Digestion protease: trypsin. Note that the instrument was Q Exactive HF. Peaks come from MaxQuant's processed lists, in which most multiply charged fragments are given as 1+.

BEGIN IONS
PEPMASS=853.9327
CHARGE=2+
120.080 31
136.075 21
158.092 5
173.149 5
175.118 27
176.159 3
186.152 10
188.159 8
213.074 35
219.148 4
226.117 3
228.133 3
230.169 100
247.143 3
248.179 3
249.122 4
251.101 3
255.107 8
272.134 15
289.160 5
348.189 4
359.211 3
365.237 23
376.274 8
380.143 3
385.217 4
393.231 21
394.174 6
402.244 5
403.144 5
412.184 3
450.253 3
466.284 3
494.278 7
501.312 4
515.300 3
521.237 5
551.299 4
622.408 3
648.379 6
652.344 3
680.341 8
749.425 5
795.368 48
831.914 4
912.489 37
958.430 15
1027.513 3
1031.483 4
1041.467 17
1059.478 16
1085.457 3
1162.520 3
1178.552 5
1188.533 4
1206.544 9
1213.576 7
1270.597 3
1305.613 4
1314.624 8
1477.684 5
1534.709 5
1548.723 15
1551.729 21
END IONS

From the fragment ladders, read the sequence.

Given a precursor m/z of 853.9327 and a charge of 2+, the neutral mass equals 1705.851 Da.

y ladder, starting at 19.018 for water plus a proton, read from the C-terminus:
y1 175.118: +156.100 = R
y2 289.160: +114.042 = N
y3 402.244: +113.084 = L/I
y4 501.312: +99.068 = V
y5 648.379: +147.067 = F
y6 749.425: +101.046 = T
y7 912.489: +163.064 = Y
y8 1027.513: +115.024 = D
y 1213.576: +186.063 = perhaps W, or A + D, or E + G (order unknown)
y 1314.624: +101.048 = T
MH+ - last y ion: 392.23 = Y with the terminal +229.16

b series | from N-terminus | start H+ (1.007):
b1 393.231: +392.224 = Y with the terminal +229.16
b2 494.278: +101.047 = T
b3 551.299: +57.021 = G
b4 680.341: +129.042 = E
b5 795.368: +115.027 = D
b6 958.430: +163.062 = Y
b7 1059.478: +101.048 = T
b8 1206.544: +147.066 = F
b9 1305.613: +99.069 = V
Interval from the last b ion to the full peptide (MH+ less H2O): 383.23 = an unread stretch

The peptide comes out as [TMT6plex]-YTGEDYTFVINR, calculated mass 1705.851 Da. Note that the steps do not separate L from I.

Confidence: secure
Annotation: 175.118 y1+, 289.160 y2+, 402.244 y3+, 501.312 y4+, 648.379 y5+, 749.425 y6+, 912.489 y7+, 1027.513 y8+, 1213.576 y10+, 1314.624 y11+, 393.231 b1+, 494.278 b2+, 551.299 b3+, 680.341 b4+, 795.368 b5+, 958.430 b6+, 1059.478 b7+, 1206.544 b8+, 1305.613 b9+, 158.092 y1-NH3+, 272.134 y2-NH3+, 385.217 y3-NH3+, 1041.467 b7-H2O+, 1188.533 b8-H2O+, 365.237 a1+, 466.284 a2+, 652.344 a4+, 1031.483 a7+, 1178.552 a8+, 219.148 int(FV-CO), 228.133 int(IN), 247.143 int(FV), 249.122 int(TF), 348.189 int(TFV), 380.143 int(DYT), 394.174 int(YTF-H2O), 403.144 int(TGED), 412.184 int(YTF), 120.080 imm F, 136.075 imm Y, 230.169 whole tag